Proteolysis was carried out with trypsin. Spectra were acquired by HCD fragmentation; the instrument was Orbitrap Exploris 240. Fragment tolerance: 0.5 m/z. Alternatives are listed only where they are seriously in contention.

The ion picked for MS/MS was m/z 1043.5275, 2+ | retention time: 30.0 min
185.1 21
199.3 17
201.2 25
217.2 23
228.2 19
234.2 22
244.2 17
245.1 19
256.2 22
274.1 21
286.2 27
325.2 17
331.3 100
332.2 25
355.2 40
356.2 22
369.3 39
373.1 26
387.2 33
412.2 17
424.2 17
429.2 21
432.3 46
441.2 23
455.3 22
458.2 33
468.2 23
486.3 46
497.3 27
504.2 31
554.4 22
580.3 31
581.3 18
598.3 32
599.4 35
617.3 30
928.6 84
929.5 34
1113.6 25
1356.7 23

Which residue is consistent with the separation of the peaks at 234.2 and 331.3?
The gap equals 97.1 and corresponds to proline (P), which has a residue mass of 97.1.

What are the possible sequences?
1. IGDTVMINEGQPATNLTPSK (0.99)

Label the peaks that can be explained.
331.3: y3; 928.6: y9; 486.3: b5; 432.3: y4; 369.3: b4-H2O; 599.4: b6-H2O; 929.5: y9 iso1; 387.2: b4; 458.2: a5; 617.3: b6; 286.2: b3; 1113.6: y11; 1356.7: y13; 468.2: b5-H2O; 217.2: y2-NH3; 234.2: y2

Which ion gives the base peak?
Identity of m/z 331.3: y3 - the last 3 residues (PSK), charge 1+.

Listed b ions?
b3, b4, b5 and b6.

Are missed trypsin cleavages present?
No site was missed.

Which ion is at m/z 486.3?
m/z: 486.3 | Ion: b5 | Description: the first 5 residues (IGDTV), charge 1+